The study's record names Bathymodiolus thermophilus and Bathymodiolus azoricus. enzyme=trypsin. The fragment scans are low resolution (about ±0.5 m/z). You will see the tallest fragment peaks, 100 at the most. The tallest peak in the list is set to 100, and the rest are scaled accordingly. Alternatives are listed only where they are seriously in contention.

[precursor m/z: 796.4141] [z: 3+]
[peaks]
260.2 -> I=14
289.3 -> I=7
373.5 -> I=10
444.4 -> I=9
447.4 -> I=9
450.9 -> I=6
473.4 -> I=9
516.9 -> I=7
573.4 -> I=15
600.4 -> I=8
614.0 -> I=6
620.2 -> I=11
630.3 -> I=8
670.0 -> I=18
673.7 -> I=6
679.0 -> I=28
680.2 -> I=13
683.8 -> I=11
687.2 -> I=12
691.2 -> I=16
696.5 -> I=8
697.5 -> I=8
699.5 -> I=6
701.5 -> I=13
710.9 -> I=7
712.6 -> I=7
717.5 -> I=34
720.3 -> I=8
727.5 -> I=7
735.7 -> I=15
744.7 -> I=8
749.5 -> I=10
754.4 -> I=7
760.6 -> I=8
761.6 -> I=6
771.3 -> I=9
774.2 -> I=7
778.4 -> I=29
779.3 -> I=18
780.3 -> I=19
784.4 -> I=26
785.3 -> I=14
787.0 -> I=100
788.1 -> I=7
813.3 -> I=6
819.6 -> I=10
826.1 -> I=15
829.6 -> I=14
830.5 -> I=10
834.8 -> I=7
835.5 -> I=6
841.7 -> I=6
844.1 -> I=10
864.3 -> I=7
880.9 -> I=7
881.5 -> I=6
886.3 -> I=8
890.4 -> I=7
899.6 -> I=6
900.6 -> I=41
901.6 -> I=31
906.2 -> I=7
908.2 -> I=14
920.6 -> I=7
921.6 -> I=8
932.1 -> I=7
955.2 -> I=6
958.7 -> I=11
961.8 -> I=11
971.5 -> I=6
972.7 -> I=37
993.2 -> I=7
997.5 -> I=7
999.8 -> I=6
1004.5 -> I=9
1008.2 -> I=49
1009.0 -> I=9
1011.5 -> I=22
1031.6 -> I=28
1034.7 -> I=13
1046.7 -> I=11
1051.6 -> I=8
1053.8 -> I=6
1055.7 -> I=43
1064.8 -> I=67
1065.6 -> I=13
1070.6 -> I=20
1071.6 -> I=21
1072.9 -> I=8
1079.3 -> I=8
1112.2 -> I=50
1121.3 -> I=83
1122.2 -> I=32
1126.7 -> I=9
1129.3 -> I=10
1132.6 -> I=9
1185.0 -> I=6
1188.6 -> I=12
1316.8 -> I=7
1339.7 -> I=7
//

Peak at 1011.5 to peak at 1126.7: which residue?
A residue mass of 115.0, that of aspartate (D), matches the observed gap of 115.2.

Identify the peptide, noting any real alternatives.
#1 LVFTHQVSVDETMAQQEAIIK, high, 99%

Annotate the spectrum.
b20++ 1121.3, b19++ 1064.8, b20-H2O++ 1112.2, b18++ 1008.2, b19-H2O++ 1055.7, y8 900.6, b17++ 972.7, b12++ 679.0, y9 1031.6, b9 1011.5, b14++ 780.3, b12-H2O++ 670.0, y5 573.4, y2 260.2, b16++ 908.2, y7 829.6, y6 701.5, b15++ 844.1, y3 373.5, y4 444.4, y10 1132.6, b10 1126.7, b12-NH3 1339.7, y8++ 450.9

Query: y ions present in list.
y2, y3, y4, y5, y6, y7, y8, y9 and y10.